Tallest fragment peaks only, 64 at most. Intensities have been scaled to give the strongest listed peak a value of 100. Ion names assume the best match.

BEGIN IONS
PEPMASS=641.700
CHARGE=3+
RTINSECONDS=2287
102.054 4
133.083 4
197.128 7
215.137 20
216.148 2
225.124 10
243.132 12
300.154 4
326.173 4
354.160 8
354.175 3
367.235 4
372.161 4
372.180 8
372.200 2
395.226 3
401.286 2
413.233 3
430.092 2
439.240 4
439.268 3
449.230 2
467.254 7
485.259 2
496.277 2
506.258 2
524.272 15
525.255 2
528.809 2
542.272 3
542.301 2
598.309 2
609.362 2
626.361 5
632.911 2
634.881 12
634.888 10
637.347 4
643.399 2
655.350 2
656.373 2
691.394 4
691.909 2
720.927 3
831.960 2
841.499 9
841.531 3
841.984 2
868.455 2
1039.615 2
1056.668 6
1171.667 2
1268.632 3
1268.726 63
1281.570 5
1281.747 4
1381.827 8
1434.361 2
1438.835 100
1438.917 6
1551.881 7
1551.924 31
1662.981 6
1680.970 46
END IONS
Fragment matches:
m/z 401.29: y3
m/z 1056.67: y9
m/z 1171.67: y10
m/z 1268.73: y11
m/z 634.88: y11++
m/z 1381.83: y12
m/z 1438.84: y13
m/z 1551.92: y14
m/z 1680.97: y15
m/z 243.13: b2
m/z 372.18: b3
m/z 485.26: b4
m/z 542.27: b5
m/z 1039.62: y9-NH3
m/z 626.36: y11-NH3++
m/z 1662.98: y15-H2O
m/z 225.12: b2-H2O
m/z 354.16: b3-H2O
m/z 467.25: b4-H2O
m/z 524.27: b5-H2O
m/z 637.35: b6-H2O
m/z 102.05: a1
m/z 215.14: a2
m/z 300.15: internal EIG
m/z 326.17: internal IPD
Putative peptide: EIEIGIPDSIGRLEILR (confidence 99%)
Calculated monoisotopic mass: 1922.0837 Da; Share of listed intensity explained: 75%; Cleavages seen: 8 of 16; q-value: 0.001; Measured neutral mass: 1922.078 Da; Stretches of unproven order: E1-I2, S9-E14, I15-R17

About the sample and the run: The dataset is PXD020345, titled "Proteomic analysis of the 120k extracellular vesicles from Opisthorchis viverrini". The biological material was derived from Opisthorchis viverrini. Sample details: material: 120k extracellular vesicles from adult worm excretory/secretory products; medium: RPMI 1640 with 1% glucose; extract: surface peptides (trypsin shaving). The digest was prepared with trypsin. The mass spectrometer was TripleTOF 6600.